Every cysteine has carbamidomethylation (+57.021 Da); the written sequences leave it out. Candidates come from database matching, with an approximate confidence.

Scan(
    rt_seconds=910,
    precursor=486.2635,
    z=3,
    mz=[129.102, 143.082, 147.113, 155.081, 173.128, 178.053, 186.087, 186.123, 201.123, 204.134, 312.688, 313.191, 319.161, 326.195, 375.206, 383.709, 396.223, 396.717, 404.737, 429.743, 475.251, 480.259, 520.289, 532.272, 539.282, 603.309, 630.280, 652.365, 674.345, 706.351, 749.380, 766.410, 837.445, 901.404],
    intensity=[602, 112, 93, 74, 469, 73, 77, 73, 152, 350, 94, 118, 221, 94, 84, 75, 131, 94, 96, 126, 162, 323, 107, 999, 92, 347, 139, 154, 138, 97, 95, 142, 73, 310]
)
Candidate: QAIKDINAAGGVDGK
Posterior probability: 99%
Mods: none
Mass error: +0.4 ppm
Bonds covered: 8 of 14
Observed mass: 1455.769 Da
Order taken from the database: Q1-I3, K4-N7, G11-V12
Fragment assignments: 129.102 y1-H2O, 143.082 int AA, 147.113 y1, 186.087 int NA, 186.123 y2-H2O, 204.134 y2, 313.191 b3, 319.161 y3, 326.195 b6-H2O²⁺, 383.709 b7-NH3²⁺, 475.251 y5, 480.259 prec-H2O³⁺, 532.272 y6, 539.282 b5-NH3, 603.309 y7, 652.365 b6-NH3, 674.345 y8, 766.410 b7-NH3, 837.445 b8-NH3

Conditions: Metaproteomic analysis of biological traces recovered from historical garments to identify proteins from humans, microbes and other organisms. Thirteen textile samples were analysed. Conditions of this sample: material: biological traces on historical clothing; extract: SDS-PAGE single band, trypsin digest. Digestion protease: trypsin. For these measurements the instrument was Orbitrap Astral.